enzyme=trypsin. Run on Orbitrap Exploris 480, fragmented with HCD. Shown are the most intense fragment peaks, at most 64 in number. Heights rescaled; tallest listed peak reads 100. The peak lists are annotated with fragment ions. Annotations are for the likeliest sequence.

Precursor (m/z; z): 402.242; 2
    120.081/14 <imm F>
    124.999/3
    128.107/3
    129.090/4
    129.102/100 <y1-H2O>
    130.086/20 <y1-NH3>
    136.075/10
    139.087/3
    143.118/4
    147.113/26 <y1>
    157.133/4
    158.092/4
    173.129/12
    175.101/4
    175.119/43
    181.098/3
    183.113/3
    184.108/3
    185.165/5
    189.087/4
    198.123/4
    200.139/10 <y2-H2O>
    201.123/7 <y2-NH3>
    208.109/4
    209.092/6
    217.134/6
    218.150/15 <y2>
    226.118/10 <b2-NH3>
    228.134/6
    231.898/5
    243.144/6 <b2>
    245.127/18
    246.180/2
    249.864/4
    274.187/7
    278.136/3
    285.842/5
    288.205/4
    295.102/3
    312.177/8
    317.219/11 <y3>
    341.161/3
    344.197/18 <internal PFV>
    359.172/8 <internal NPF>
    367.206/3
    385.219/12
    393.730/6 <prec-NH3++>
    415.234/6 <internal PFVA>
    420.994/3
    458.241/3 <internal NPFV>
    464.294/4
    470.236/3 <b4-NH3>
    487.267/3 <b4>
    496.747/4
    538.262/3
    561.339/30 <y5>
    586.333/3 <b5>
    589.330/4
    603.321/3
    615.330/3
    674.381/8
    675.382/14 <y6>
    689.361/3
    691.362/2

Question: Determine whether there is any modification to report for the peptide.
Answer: No, none to report.

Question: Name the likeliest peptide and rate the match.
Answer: KNPFVAK, confident, 99%

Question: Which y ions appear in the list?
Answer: y1, y2, y3, y5 and y6.